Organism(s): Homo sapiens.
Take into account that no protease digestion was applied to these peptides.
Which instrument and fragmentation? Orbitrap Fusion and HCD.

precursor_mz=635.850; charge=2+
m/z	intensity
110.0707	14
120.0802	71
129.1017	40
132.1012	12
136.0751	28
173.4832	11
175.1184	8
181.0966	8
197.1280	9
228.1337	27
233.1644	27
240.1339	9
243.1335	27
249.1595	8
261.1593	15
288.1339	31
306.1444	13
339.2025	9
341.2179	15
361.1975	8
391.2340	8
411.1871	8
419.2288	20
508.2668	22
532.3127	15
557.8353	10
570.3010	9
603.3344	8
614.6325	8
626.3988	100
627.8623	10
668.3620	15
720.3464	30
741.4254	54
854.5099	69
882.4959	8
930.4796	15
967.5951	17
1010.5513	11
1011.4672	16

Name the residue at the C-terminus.
Leucine or isoleucine, i.e. L/I.

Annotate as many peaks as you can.
132.1012 y1; 603.3344 y5; 930.4796 y8; 228.1337 b2; 341.2179 b3; 668.3620 b6; 882.4959 b8; 1010.5513 b9; 243.1335 y2-H2O

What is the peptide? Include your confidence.
VQLPTETLQEL [99%]

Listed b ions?
b2, b3, b6, b8 and b9.

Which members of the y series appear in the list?
y1, y5 and y8.

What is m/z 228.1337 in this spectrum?
Peak m/z 228.1337 -> b2: the first 2 residues (VQ), charge 1+.